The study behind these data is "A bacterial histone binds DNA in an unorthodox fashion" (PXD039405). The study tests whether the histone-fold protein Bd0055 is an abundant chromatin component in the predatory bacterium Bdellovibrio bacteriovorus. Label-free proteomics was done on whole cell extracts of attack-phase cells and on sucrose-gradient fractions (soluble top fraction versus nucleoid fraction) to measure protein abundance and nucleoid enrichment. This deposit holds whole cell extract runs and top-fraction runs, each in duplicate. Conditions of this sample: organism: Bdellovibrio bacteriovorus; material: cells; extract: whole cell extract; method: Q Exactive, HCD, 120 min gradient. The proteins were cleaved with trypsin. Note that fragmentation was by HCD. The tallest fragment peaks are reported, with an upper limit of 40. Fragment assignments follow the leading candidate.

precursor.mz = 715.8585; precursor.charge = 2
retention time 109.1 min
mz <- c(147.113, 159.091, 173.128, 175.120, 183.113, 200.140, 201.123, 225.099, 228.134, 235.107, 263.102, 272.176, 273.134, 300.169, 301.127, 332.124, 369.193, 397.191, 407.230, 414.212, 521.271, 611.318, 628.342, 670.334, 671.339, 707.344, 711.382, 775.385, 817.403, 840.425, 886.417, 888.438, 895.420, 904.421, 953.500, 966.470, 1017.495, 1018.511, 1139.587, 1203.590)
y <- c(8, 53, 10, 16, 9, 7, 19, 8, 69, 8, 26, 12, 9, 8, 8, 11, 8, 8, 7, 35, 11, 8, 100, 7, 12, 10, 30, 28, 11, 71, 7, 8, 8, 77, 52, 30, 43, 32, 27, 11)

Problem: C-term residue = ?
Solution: Arginine, symbol R.

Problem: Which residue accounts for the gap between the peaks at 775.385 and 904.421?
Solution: For a gap of 129.036, the match is glutamate (E), with residue mass 129.043.

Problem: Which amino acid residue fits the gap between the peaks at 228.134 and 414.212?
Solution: The gap equals 186.078 and corresponds to tryptophan (W), which has a residue mass of 186.079.

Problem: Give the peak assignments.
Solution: 159.091 [Imm-W], 175.120 [y1], 200.140 [a2], 228.134 [b2], 272.176 [internal WL-CO], 300.169 [internal WL], 397.191 [b3-NH3], 414.212 [b3], 611.318 [y5-NH3], 628.342 [y5], 707.344 [p-NH3 2+], 711.382 [y6-CH4SO], 775.385 [y6], 840.425 [y7-CH4SO], 886.417 [y7-H2O], 904.421 [y7], 953.500 [y8-CH4SO], 1017.495 [y8], 1139.587 [y9-CH4SO], 1203.590 [y9]

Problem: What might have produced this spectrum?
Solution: INWLEM[Oxidation]PENIR
Chance of being right: 0.99

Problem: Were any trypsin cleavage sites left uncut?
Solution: No.

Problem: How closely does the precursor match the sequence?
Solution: Using the theoretical m/z of 715.8585, one obtains an error of 0.0 ppm.

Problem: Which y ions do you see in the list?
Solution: y1, y5, y6, y7, y8 and y9.